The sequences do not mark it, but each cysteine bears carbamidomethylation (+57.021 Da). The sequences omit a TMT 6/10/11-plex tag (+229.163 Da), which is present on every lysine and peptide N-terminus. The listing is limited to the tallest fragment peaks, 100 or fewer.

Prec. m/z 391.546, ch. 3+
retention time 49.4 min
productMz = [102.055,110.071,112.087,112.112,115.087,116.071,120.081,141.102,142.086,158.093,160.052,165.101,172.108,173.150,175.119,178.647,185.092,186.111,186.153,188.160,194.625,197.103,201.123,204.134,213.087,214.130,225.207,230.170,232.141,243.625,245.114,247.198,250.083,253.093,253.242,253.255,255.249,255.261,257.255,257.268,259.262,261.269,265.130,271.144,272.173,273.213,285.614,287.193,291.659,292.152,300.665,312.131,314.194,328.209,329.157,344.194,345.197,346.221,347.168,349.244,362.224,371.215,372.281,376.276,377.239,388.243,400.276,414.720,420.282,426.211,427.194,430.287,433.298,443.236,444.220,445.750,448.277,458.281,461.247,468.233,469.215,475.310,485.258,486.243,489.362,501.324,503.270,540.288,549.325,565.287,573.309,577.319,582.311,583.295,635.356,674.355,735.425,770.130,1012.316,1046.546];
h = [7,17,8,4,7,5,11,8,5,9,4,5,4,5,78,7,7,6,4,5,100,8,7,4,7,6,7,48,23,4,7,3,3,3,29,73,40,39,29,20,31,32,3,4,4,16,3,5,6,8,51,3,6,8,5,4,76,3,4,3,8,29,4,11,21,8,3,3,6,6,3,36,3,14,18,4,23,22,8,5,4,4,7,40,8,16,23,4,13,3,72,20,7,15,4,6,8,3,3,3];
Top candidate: DIDPDGRR (99%)
Modified residues: only the fixed ones | Chemical formula: C45[13C]4H82N15[15N]O17 | Matched intensity: 48% | Precursor neutral mass: 1171.616 Da | Residues whose order the peaks leave open: G6-R7
Labelled peaks: 112.087 (immonium R-NH3), 158.093 (y1-NH3), 175.119 (y1), 185.092 (int DP-CO), 186.111 (y3-NH3^2), 194.625 (y3^2), 213.087 (int DP), 214.130 (int GR), 230.170 (tag ion), 243.625 (y4-NH3^2), 291.659 (y5-H2O^2), 292.152 (y5-NH3^2), 300.665 (y5^2), 314.194 (y2-NH3), 329.157 (int DGR), 345.197 (b1), 371.215 (y3-NH3), 388.243 (y3), 414.720 (y7^2), 426.211 (int PDGR), 430.287 (a2), 458.281 (b2), 485.258 (y4-H2O), 486.243 (y4-NH3), 503.270 (y4), 573.309 (b3), 582.311 (y5-H2O), 583.295 (y5-NH3)

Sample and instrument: The sample originates from Mytilus galloprovincialis. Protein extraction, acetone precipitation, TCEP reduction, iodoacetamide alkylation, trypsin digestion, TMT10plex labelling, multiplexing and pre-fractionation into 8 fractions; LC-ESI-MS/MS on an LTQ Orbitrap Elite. Experimental condition: material: oocytes; multiplexed conditions: seawater control, DMSO 1.5 M, ethylene glycol 1.5 M, each cryoprotectant with flash freezing or monitored slow freezing; fraction: 1. The proteins had been digested by trypsin. Spectra from LTQ Orbitrap Elite.